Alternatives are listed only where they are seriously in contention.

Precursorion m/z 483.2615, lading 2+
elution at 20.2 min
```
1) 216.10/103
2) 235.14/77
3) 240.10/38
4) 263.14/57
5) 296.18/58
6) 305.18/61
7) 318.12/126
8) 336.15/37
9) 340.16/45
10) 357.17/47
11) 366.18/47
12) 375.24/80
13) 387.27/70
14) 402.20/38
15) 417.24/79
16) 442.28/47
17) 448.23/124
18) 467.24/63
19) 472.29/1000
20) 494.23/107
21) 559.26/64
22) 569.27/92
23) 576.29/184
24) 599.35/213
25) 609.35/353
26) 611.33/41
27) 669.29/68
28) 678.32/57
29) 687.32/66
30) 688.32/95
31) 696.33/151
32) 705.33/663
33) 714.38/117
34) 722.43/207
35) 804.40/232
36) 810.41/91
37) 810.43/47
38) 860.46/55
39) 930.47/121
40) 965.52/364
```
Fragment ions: 375.24 y3 +SLR | 472.29 y4 +P | 609.35 y5 +H | 305.18 y5^2 | 722.43 y6 +L | 357.17 b3 +DQL | 494.23 b4 +H | 678.32 b6 +PS | 216.10 a2 | 965.52 parent
Assignment: DQLHPSLR
Est. probability: 99%
Also possible: n/a
Modified residues: none; Elemental formula: C41H68N14O13; Calculated mass: 964.5090 Da; Backbone bonds with an ion: 5 of 7; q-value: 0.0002; From protein: rRNA methylase (CCNA_01385, A0A0H3C7Y8); Stretches of unproven order: D1-Q2, L7-R8
Another precursor seems to contribute: YVEQLC[Carbamidomethyl]R, charge 2, m/z 484.24; its peaks: 263.14 b2 | 448.23 y3 | 576.29 y4 | 705.33 y5 | 804.40 y6

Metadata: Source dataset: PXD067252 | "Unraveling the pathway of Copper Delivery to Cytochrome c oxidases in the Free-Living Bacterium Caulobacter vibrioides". Taxon: Caulobacter vibrioides NA1000. The sample: strain: NA1000; material: whole cells. Digest: trypsin. Analysis was carried out on timsTOF Pro.